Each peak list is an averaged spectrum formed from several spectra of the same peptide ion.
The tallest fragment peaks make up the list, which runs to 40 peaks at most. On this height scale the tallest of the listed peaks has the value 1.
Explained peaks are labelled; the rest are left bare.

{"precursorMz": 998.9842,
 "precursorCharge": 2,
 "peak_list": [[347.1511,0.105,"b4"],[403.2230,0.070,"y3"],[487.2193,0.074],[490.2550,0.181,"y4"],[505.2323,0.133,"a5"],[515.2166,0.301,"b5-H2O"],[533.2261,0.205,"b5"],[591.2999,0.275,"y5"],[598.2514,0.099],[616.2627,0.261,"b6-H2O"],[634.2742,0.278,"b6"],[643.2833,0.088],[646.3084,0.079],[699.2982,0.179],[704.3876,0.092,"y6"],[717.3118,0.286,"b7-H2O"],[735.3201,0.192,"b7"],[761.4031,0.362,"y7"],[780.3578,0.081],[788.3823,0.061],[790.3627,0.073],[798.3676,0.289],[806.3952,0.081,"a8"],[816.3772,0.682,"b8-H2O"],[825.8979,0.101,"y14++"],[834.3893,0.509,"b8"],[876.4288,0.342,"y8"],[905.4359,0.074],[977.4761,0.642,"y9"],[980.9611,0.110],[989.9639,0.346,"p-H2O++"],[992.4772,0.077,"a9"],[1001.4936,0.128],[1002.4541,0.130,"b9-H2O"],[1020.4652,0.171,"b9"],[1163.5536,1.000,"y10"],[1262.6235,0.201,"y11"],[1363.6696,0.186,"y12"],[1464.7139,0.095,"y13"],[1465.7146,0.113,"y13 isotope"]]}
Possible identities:
1. STGTWTTVWTDGLTSLDR: very high, 99%
Mods: none
Theoretical neutral mass: 1995.9538 Da
Explained intensity: 85%
Protein: Ribulose bisphosphate carboxylase large chain (rbcL, P00874)
Location: 62-79
Organism: Zea mays
Residues whose order the peaks leave open: S1-T4, L16-R18

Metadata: Derived from Zea mays. Tandem mass spectra were obtained by CID.